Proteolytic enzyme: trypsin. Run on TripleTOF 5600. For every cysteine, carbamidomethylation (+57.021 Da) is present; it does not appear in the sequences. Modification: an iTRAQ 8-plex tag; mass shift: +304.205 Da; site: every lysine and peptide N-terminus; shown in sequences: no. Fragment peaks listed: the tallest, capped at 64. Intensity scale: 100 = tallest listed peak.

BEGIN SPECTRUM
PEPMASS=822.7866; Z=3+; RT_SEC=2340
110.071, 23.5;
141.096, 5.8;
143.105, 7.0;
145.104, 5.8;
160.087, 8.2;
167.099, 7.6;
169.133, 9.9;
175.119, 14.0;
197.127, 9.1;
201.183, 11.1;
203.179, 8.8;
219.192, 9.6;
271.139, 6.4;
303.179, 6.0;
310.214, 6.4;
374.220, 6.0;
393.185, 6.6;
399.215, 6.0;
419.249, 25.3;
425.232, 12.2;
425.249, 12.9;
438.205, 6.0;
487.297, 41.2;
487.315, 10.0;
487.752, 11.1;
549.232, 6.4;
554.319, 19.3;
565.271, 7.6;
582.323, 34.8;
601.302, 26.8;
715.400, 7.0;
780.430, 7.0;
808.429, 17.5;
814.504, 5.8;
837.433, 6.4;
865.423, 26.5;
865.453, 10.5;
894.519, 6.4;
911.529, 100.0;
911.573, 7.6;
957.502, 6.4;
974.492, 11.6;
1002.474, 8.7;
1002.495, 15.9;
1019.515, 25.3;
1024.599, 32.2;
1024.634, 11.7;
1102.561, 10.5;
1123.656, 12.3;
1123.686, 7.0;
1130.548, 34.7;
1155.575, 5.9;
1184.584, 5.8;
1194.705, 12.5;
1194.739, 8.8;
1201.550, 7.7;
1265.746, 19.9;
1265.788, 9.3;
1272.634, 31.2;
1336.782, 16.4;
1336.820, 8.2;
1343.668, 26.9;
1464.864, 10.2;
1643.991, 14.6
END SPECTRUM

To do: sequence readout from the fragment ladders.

Precursor m/z 822.7866 at 3+ works out to 2465.338 Da neutral mass.

y ladder, starting at 19.018 for water plus a proton, read from the C-terminus:
y1 175.119: +156.101 = R
y2 303.179: +128.060 = Q
y3 374.220: +71.041 = A
y4 487.297: +113.077 = L/I
y6 715.400: +228.103 = a mass that would fit D + L/I, or E + V, or M + P, or N + N
y8 911.529: +196.129 = a mass that would fit P + V
y9 1024.599: +113.070 = L/I
y10 1123.686: +99.087 = V
y11 1194.705: +71.019 = A
y12 1265.746: +71.041 = A
y13 1336.782: +71.036 = A
Mass difference, last y ion to MH+: 1129.56 = a gap that this step does not resolve

b series, reading in from the N-terminus, initial value a proton (1.007):
b1 419.249: +418.242 = N with the terminal +304.21
b2 582.323: +163.074 = Y
b4 808.429: +226.106 = a mass that would fit E + P
b6 1002.495: +194.066 = a mass that would fit G + H
b7 1130.548: +128.053 = Q
b9 1272.634: +142.086 = perhaps A + A
b10 1343.668: +71.034 = A

Result: NY<226.106><194.066>QAAAVL<196.129><228.103>LAQR, incomplete where a mass is shown. L = Leu or Ile.

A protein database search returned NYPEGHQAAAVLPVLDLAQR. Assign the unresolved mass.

The gap of 226.106 is PE, calculated 226.095.
The gap of 194.066 is GH, calculated 194.080.
The gap of 196.129 is PV, calculated 196.121.
The gap of 228.103 is LD, calculated 228.111.
Peptide mass: 2465.333 Da (calculated).

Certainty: very high, 99%
Peak annotations:
imm H 110.071
int PV-CO 169.133
y1 175.119
int PV 197.127
int QAA 271.139
y2 303.179
int VLP 310.214
y3 374.220
b1 419.249
y4 487.297
a2 554.319
b2 582.323
b8^2 601.302
y6 715.400
b4 808.429
b5 865.423
y8-NH3 894.519
y8 911.529
b6 1002.495
y9 1024.599
a7 1102.561
y10 1123.686
b7 1130.548
b8-NH3 1184.584
y11 1194.705
y12 1265.746
b9 1272.634
y13 1336.782
b10 1343.668
y14 1464.864